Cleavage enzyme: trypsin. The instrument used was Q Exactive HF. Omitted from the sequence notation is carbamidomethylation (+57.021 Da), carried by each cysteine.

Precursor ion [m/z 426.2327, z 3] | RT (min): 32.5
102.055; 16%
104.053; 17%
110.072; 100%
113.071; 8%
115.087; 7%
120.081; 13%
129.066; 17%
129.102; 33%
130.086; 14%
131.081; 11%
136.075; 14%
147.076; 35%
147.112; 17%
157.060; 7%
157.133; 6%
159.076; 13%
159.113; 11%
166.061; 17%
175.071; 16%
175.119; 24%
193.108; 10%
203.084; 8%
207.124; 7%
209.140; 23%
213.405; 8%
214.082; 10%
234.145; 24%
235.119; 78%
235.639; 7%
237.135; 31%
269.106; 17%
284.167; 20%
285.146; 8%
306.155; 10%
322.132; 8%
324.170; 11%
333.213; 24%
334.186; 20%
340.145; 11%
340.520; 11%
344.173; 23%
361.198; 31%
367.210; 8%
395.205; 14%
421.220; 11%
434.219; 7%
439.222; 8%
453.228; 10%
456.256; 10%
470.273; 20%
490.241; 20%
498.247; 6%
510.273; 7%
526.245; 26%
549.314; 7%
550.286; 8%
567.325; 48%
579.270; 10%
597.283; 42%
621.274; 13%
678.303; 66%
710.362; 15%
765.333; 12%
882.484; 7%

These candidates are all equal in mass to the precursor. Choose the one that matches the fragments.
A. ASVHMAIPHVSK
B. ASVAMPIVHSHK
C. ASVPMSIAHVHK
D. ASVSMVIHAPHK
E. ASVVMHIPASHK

Answer: A
Looking at matched b and y ions, we get 14 for A, 4 for B, 4 for C, 4 for D and 4 for E.

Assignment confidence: near certain, 99%
Ions assigned: 104.053 (Imm-M), 110.072 (Imm-H), 129.102 (y1-H2O), 130.086 (y1-NH3), 131.081 (a2), 147.112 (y1), 159.076 (b2), 234.145 (y2), 235.639 (y4 2+), 284.167 (y5 2+), 306.155 (int(SVH-H2O)), 324.170 (int(SVH)), 333.213 (y3), 334.186 (int(PHV)), 340.145 (int(HMA)), 340.520 (y9 3+), 367.210 (a4), 395.205 (b4), 421.220 (int(PHVS)), 453.228 (int(HMAI)), 470.273 (y4), 498.247 (a5), 510.273 (y9 2+), 526.245 (b5), 549.314 (y5-H2O), 567.325 (y5), 579.270 (b6-H2O), 597.283 (b6), 710.362 (b7), 882.484 (y8)